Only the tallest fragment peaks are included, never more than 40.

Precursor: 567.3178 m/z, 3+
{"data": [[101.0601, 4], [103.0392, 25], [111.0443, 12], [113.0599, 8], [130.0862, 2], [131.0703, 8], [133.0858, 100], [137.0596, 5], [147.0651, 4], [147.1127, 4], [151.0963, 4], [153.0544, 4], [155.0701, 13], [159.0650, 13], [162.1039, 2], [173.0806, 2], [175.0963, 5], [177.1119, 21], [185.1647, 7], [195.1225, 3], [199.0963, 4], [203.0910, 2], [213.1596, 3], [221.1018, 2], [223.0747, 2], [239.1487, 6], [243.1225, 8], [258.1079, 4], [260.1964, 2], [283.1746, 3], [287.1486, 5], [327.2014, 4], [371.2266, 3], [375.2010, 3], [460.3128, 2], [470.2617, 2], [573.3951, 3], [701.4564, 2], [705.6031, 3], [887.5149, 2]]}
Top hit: LVAEGIETDAQLSLIK
Estimated confidence: high
Other contenders: none in contention
Monoisotopic mass: 1698.9404 Da
Matched intensity: 9%
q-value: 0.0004
Organism: Synechocystis sp.
Precursor neutral mass: 1698.932 Da
Peak annotations:
mz,ion
147.1127,y1 +K
260.1964,y2 +I
460.3128,y4 +SL
573.3951,y5 +L
701.4564,y6 +Q
887.5149,y8 +DA
213.1596,b2 +LV
470.2617,b5 +AEG
130.0862,y1-NH3
185.1647,a2

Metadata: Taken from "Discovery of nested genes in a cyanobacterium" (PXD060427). Material from Synechocystis sp. PCC 6803 was analysed. Recorded for this sample: strain: PCC 6803 wild type; material: cells; genotype: wild type carrying rhamnose-inducible FLAG-tagged protein plasmid; medium: CD medium, high-density cultivation; time: 24 h after rhamnose induction; extract: anti-FLAG co-immunoprecipitation eluate. Proteolysis: trypsin. Instrument: Q Exactive HF. Note that fragments of known charge are reported as if singly charged.